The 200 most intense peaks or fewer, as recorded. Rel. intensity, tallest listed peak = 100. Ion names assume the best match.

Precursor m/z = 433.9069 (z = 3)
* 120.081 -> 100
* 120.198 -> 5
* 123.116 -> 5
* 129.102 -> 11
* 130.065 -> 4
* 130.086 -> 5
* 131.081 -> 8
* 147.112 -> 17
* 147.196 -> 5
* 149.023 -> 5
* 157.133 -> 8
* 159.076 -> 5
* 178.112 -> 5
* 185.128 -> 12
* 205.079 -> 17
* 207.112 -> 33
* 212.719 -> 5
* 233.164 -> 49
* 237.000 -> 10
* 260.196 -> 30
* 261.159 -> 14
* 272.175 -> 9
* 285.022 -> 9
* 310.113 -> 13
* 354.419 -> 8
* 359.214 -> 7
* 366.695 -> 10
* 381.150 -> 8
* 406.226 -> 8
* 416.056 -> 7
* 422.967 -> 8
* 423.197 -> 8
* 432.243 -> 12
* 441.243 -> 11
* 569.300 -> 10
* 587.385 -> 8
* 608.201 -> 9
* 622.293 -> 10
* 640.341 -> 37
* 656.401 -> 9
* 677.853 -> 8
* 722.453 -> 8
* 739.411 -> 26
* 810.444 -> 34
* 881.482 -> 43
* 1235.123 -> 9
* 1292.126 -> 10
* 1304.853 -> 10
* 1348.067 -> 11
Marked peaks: y1+ +K (147.112); y2+ +L (260.196); y4+ +GD (432.243); y5+ +H (569.300); y6+ +A (640.341); y7+ +V (739.411); y8+ +A (810.444); y9+ +A (881.482); y9++ (441.243); b2+ +AS (159.076); y1-H2O+ (129.102); y1-NH3+ (130.086); a2+ (131.081); int. LA-CO (157.133); int. LA (185.128); int. FL-CO (233.164); int. FL (261.159); int. HGD (310.113); int. AHGD (381.150); int. HGDL (423.197); Imm-F (120.081)
Best hit: ASFLAAVAHGDLK
Chance of being right: 0.99
Molecular formula: C59H94N16O17
Calculated monoisotopic mass: 1298.6983 Da
Error: +0.4 ppm
Explained intensity: 65%
Backbone bonds with an ion: 9 of 12
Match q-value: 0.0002
Protein: Aconitate hydratase B (THSYN_10410, A0A2K8U8E1)
Organism: Candidatus Thiodictyon
Precursor neutral mass: 1298.699 Da
Order taken from the database: A1-S2, F3-L4, G10-D11

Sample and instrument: Species: Candidatus Thiodictyon syntrophicum str. Cad16. The sample: strain: Cad16T; genome: GCA_002813775.1; material: cells from in situ dialysis bag culture; medium: autotrophic Pfennig's medium II; setting: Lake Cadagno chemocline, in situ. Proteins were digested with trypsin. Setup: Q Exactive, HCD.